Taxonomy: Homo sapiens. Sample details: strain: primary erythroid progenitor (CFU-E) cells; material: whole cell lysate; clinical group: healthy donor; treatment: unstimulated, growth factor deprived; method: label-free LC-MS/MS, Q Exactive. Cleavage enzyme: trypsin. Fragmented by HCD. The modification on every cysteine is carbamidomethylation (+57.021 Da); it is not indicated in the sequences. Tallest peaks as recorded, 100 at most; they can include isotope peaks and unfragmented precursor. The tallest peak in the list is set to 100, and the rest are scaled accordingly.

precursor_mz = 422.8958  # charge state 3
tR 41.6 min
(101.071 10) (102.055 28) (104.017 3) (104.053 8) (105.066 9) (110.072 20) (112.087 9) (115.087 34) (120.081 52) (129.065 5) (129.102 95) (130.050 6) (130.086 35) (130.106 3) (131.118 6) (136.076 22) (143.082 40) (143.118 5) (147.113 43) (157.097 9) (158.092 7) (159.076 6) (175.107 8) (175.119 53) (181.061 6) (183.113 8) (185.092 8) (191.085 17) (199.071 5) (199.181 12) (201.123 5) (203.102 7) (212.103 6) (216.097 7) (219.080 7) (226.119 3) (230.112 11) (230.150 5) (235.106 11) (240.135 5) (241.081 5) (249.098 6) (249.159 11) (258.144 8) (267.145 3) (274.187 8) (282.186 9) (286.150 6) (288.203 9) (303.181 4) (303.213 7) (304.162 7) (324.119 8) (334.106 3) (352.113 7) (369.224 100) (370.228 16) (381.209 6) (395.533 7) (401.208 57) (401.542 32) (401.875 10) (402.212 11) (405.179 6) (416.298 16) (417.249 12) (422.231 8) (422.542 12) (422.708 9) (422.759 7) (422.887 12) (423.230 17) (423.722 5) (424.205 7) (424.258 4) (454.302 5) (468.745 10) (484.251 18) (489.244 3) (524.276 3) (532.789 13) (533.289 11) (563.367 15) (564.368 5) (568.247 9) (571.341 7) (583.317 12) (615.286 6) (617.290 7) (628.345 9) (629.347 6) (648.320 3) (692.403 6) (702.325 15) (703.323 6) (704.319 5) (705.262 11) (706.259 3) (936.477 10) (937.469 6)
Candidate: TTKDEEFIRK - 0.99
PTMs: none; Molecular formula: C55H91N15O19; Calculated monoisotopic mass: 1265.6616 Da; Share of listed intensity explained: 32%; Cleavages seen: 8 of 9; Source protein: Transcription initiation factor TFIID subunit 1 (TAF1, P21675); Protein positions: 1220-1229; Protein's organism: Homo sapiens; Precursor neutral mass: 1265.666 Da; Order not fixed by the main ion series: D4-E5
Annotation: y1-H2O = 129.102, F immonium = 120.081, y1 = 147.113, y1-NH3 = 130.086, E immonium = 102.055, y3 = 416.298, y4 = 563.367, y8^2 = 532.789, y9^2 = 583.317, y8^2 iso1 = 533.289, y7 = 936.477, y7^2 = 468.745, y4^2 = 282.186, b3-H2O^2 = 157.097, R-NH3 immonium = 112.087, b2-H2O = 185.092, a2 = 175.107, b2 = 203.102, y2 = 303.213, y5 = 692.403, y4 iso1 = 564.368, y1-H2O iso1 = 130.106, y8-NH3^2 = 524.276